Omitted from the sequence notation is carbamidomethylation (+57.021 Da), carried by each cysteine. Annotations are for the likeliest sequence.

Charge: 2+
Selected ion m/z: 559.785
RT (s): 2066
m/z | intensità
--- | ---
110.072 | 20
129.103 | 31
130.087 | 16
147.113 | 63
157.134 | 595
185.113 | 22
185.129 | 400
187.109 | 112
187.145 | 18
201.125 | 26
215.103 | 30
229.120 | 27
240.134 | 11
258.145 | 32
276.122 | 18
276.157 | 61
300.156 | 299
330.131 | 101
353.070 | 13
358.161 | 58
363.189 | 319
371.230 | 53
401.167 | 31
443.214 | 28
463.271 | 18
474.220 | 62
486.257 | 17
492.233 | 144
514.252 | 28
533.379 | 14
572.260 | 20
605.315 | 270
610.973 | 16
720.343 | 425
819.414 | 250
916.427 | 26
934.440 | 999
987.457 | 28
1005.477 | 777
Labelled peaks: {"129.103": "y1-H2O", "130.087": "y1-NH3", "147.113": "y1", "157.134": "a2", "185.129": "b2", "187.109": "internal DV-CO", "201.125": "internal DL-CO", "215.103": "internal DV", "229.120": "internal DL", "258.145": "y2-H2O", "276.157": "y2", "300.156": "b3", "330.131": "internal DVD", "358.161": "internal DLE", "363.189": "y3", "401.167": "internal ADVD", "443.214": "internal DVDL", "474.220": "y4-H2O", "486.257": "a5", "492.233": "y4", "514.252": "b5", "605.315": "y5", "720.343": "y6", "819.414": "y7", "916.427": "y8-H2O", "934.440": "y8", "1005.477": "y9"}
Candidate: IADVDLESEK
Match confidence: very strong, 99%
PTMs: none | Organism: Homo sapiens | Measured neutral mass: 1117.555 Da | Order not shown by the fragments: none

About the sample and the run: The sample was obtained from Homo sapiens. The fragmentation method was HCD.